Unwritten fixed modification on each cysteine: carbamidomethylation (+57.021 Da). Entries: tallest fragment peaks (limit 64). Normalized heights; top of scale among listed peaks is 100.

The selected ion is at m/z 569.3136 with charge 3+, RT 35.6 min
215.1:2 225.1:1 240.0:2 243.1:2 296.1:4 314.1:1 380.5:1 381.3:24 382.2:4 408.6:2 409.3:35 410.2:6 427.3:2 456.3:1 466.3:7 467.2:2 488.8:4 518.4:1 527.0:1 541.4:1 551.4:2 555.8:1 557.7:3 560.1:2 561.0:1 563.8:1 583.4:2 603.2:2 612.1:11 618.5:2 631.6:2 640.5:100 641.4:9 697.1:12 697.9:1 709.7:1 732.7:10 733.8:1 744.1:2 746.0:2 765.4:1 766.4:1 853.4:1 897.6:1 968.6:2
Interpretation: ELAIGGTAVGTGLNAHPK (90%)
Mods: none
Explained intensity: 78%
Bond coverage: 5 of 17
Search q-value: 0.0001
Source protein: Fumarate hydratase class II (fumC, U1FE75)
Position in protein: 226-243
Order not fixed by the main ion series: E1-L2, G6-A15, H16-K18
Explained peaks: 215.1 = a2; 296.1 = b3-H2O; 381.3 = y3; 382.2 = y3 isotope; 409.3 = b4-H2O; 410.2 = b4-H2O isotope; 466.3 = b5-H2O; 467.2 = b5-H2O isotope; 612.1 = y13^2; 640.5 = y14^2; 697.1 = y15^2; 732.7 = y16^2

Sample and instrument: Species of origin: Cutibacterium granulosum DSM 20700. Proteins were proteolysed with trypsin. Which instrument and fragmentation? Orbitrap Fusion Lumos and CID. Expect fragment mass errors of up to 0.5 m/z.